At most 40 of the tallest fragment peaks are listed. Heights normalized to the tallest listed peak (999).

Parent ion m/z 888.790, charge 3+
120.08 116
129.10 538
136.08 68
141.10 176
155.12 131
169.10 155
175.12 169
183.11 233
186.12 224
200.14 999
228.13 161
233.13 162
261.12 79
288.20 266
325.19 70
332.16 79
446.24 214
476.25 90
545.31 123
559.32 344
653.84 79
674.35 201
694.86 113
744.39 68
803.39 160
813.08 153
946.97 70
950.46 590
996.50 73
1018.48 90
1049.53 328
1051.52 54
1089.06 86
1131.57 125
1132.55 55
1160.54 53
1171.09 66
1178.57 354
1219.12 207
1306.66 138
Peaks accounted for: 175.12 [y1] | 288.20 [y2] | 559.32 [y5] | 674.35 [y6] | 803.39 [y7] | 950.46 [y8] | 1049.53 [y9] | 1178.57 [y10] | 1306.66 [y11] | 653.84 [y11^2] | 946.97 [y16^2] | 996.50 [y17^2] | 1219.12 [y20^2] | 813.08 [y20^3] | 228.13 [b2] | 325.19 [b3] | 200.14 [a2] | 233.13 [int PY-CO] | 261.12 [int PY] | 446.24 [int PYK(cam)] | 545.31 [int PYK(cam)V] | 120.08 [imm(F)] | 136.08 [imm(Y)]
Suggested sequence: NLPYK(cam)VTQDELKEVFEDAAEIR
Probability correct: 75%
Measured neutral mass: 2663.348 Da

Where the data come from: Species in the dataset: Escherichia coli and Homo sapiens. Cleaved with trypsin. How were the ions fragmented? By HCD.